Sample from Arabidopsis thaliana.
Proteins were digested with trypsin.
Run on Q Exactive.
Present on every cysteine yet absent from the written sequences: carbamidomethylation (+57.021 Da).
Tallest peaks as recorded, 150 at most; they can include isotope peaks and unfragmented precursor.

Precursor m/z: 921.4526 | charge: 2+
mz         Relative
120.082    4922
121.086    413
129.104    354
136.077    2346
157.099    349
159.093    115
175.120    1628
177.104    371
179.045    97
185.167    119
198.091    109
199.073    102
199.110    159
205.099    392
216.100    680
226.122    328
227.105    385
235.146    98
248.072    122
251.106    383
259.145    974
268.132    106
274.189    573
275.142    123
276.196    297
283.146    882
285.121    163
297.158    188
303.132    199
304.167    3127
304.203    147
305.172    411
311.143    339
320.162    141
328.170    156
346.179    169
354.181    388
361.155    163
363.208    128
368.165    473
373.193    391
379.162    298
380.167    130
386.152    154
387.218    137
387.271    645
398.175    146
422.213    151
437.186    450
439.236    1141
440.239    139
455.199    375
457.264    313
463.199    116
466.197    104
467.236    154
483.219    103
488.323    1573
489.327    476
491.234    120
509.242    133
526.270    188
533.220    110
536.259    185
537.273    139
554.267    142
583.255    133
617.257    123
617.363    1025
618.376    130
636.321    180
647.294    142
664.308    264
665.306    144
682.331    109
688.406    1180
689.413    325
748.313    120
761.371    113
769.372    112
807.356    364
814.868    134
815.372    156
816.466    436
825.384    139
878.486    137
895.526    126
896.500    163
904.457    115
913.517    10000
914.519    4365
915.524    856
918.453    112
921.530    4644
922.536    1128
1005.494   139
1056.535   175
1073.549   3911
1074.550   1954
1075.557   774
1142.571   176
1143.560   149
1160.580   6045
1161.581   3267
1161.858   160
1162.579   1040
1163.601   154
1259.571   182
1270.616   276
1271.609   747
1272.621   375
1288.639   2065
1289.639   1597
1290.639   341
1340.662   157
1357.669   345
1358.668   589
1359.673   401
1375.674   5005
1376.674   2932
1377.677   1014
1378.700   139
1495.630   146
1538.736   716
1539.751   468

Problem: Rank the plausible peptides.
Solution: VGFYSQSCPQAETIVR
How sure: very high

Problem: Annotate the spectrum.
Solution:
y1	175.120
y2	274.189
y3	387.271
y4	488.323
y5	617.363
y6	688.406
y7	816.466
y8	913.517
y8(2+)	457.264
y9	1073.549
y9(2+)	537.273
y10	1160.580
y11	1288.639
y12	1375.674
y13	1538.736
b2	157.099
b3	304.167
b4	467.236
b5	554.267
b6	682.331
b7	769.372
y8-NH3	896.500
y9-NH3	1056.535
y10-H2O	1142.571
y10-NH3	1143.560
y11-H2O	1270.616
y11-NH3	1271.609
y11-NH3(2+)	636.321
y12-H2O	1357.669
y12-NH3	1358.668
y13-NH3(2+)	761.371
b5-H2O	536.259
b6-H2O	664.308
a2	129.104
a4	439.236
a5	526.270
int GF-CO	177.104
int GF	205.099
int SQ	216.100
int PQ	226.122
int SC	248.072
int YS	251.106
int FY-CO	283.146
int SQS-H2O	285.121
int PQA	297.158
int SQS	303.132
int FY	311.143
int YSQ-H2O	361.155
int GFY	368.165
int YSQ	379.162
int CPQ	386.152
int FYS	398.175
int GFYS	455.199
int YSQS	466.197
immonium F	120.082
immonium Y	136.077
immonium F isotope	121.086
b3 isotope	305.172
int YSQ isotope	380.167
a4 isotope	440.239
y4 isotope	489.327
b6-H2O isotope	665.306
y6 isotope	689.413
y8 isotope	914.519
y8 2nd isotope	915.524
y9 isotope	1074.550
y9 2nd isotope	1075.557
y10 isotope	1161.581
y10 2nd isotope	1162.579
y11-NH3 isotope	1272.621
y11 isotope	1289.639
y11 2nd isotope	1290.639
y12-NH3 isotope	1359.673
y12 isotope	1376.674
y12 2nd isotope	1377.677
y13 isotope	1539.751